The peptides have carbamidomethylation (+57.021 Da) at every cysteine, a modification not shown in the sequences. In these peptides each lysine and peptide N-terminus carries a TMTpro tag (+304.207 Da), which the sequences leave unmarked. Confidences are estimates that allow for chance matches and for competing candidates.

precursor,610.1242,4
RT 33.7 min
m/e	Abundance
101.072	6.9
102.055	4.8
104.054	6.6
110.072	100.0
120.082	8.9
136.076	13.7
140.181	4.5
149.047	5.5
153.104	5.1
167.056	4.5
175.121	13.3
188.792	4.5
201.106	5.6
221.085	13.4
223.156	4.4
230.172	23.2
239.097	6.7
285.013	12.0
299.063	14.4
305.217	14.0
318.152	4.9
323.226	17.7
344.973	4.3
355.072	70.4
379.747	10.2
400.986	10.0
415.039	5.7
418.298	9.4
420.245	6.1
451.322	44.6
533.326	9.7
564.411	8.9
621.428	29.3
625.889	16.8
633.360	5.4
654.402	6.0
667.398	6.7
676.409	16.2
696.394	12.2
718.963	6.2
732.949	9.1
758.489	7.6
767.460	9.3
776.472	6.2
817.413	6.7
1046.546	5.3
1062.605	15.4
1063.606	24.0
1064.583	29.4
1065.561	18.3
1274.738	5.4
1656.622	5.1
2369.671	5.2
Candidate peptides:
1. ILKDGDTLSQHGIK (confident, 99%)
Mods: only the fixed ones
Precursor error: +6.4 ppm
Matched intensity: 41%
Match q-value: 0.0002
Source protein: Ubiquilin-4 (Ubqln4, Q99NB8)
Position in protein: 60-73
Observed mass: 2436.468 Da
Order taken from the database: L2-D6
Fragment assignments: 101.07: Imm-Q | 110.07: Imm-H | 305.22: tag ion | 379.75: y4++ | 418.30: b1 | 451.32: y1 | 564.41: y2 | 621.43: y3 | 625.89: b6++ | 667.40: b7-H2O++ | 676.41: b7++ | 732.95: b8++ | 758.49: y4 | 767.46: b9-H2O++ | 776.47: b9++

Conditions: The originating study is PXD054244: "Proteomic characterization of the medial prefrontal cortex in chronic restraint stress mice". Sample source (organism): Mus musculus. Sample conditions: material: medial prefrontal cortex. Proteolytic enzyme: trypsin. Source instrument: Orbitrap Fusion Lumos.